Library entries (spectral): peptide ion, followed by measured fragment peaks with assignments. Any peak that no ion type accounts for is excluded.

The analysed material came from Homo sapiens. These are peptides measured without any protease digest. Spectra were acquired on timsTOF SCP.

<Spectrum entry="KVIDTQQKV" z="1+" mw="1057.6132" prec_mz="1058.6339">
<masses>456.279 473.205 502.303 529.333 539.307 557.321 603.349 685.385 701.359 718.386 795.427 813.441 831.458 930.539 941.543 1040.601</masses>
<heights>0.212 0.110 0.082 0.277 0.173 0.138 0.912 0.812 0.082 0.205 0.212 1.000 0.205 0.122 0.997 0.350</heights>
<label>"b4" "internal DTQQ" "y4" "a5" "b5-H2O" "b5" "y5" "b6" "y6-NH3" "y6" "b7-H2O" "b7" "y7" "y8" "b8" "precursor-H2O"</label>
</Spectrum>
Conf.: almost certain, 99%

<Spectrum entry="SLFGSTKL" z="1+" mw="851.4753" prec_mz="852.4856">
<masses>260.197 348.184 448.277 492.247 505.298 575.285 593.301 634.355 652.381 765.459 834.455</masses>
<heights>0.094 0.083 0.199 0.174 0.371 0.296 0.221 0.121 1.000 0.077 0.972</heights>
<label>"y2" "b3" "y4" "b5" "y5" "b6-H2O" "b6" "y6-H2O" "y6" "y7" "precursor-H2O"</label>
</Spectrum>
Conf.: almost certain, 99%

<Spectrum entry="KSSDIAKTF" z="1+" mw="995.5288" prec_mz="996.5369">
<masses>400.185 418.198 466.265 503.282 531.280 574.328 602.314 694.368 712.407 730.413 813.458 831.468 978.524</masses>
<heights>0.126 0.531 0.100 0.143 0.748 0.228 0.677 0.217 0.088 1.000 0.200 0.534 0.400</heights>
<label>"b4-H2O" "b4" "y4" "a5" "b5" "a6" "b6" "y6" "b7-H2O" "b7" "b8-H2O" "b8" "precursor-H2O"</label>
</Spectrum>
Conf.: almost certain, 99%

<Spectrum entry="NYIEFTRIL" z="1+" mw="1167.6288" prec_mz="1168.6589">
<masses>250.123 278.117 391.202 406.197 485.308 502.332 503.214 520.244 649.406 650.284 768.346 778.443 896.466 907.437 924.458 1009.553 1020.533 1037.551 1151.624</masses>
<heights>0.248 0.222 0.320 0.167 0.092 0.089 0.131 0.512 1.000 0.110 0.113 0.142 0.136 0.193 0.757 0.137 0.081 0.204 0.507</heights>
<label>"a2" "b2" "b3" "internal YIE" "y4-NH3" "y4" "b4-NH3" "b4" "y5" "b5-NH3" "b6" "y6" "a7" "b7-NH3" "b7" "a8" "b8-NH3" "b8" "precursor-NH3"</label>
</Spectrum>
Conf.: almost certain, 99%

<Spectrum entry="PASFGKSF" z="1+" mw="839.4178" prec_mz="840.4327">
<masses>375.209 403.201 420.226 438.235 585.311 588.316 657.339 672.337 675.350 822.421</masses>
<heights>0.097 0.095 0.099 0.210 0.152 1.000 0.130 0.307 0.367 0.579</heights>
<label>"a4" "b4" "y4-H2O" "y4" "y5" "b6" "b7-H2O" "y6" "b7" "precursor-H2O"</label>
</Spectrum>
Conf.: almost certain, 99%